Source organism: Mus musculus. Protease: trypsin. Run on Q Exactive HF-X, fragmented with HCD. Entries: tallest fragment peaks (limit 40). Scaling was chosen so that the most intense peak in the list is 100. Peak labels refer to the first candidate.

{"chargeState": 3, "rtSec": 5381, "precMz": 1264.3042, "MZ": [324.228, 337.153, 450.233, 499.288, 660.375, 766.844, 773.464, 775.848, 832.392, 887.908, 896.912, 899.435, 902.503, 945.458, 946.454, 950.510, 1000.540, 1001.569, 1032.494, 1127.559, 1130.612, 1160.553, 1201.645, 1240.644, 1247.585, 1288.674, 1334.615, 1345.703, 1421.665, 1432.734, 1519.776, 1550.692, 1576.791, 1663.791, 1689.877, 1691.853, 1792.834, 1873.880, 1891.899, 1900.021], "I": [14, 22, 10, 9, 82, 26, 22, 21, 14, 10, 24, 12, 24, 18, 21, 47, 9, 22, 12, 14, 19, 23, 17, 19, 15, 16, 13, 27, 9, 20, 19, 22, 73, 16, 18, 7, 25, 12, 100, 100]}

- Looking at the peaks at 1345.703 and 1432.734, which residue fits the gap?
  Taking the difference yields 87.031, in agreement with serine (S), residue mass 87.032.

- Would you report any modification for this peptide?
  Modifications to report: none.

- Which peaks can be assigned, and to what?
  int(PLL)	324.228
y3	337.153
y4	450.233
b5	499.288
y6	660.375
b17-H2O++	766.844
y7	773.464
b17++	775.848
b18++	832.392
b19-H2O++	887.908
b19++	896.912
y8	902.503
b11	945.458
b20++	946.454
y19++	950.510
y9	1001.569
b12	1032.494
b24-H2O++	1127.559
y10	1130.612
b13	1160.553
y11	1201.645
b14	1247.585
y12	1288.674
b15	1334.615
y13	1345.703
b16	1421.665
y14	1432.734
y15	1519.776
b17	1550.692
y16	1576.791
b18	1663.791
y17	1689.877
b19	1792.834
b20-H2O	1873.880
b20	1891.899
y19	1900.021

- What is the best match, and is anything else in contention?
  KGALEGSSGSASQSSSEIEVPLLGSSGSAEVELPLLSCK, probability 99%

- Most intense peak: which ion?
  m/z 1900.021 corresponds to y19, i.e. the last 19 residues (PLLGSSGSAEVELPLLSCK), charge 1+.

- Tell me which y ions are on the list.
  y3, y4, y6, y7, y8, y9, y10, y11, y12, y13, y14, y15, y16, y17 and y19.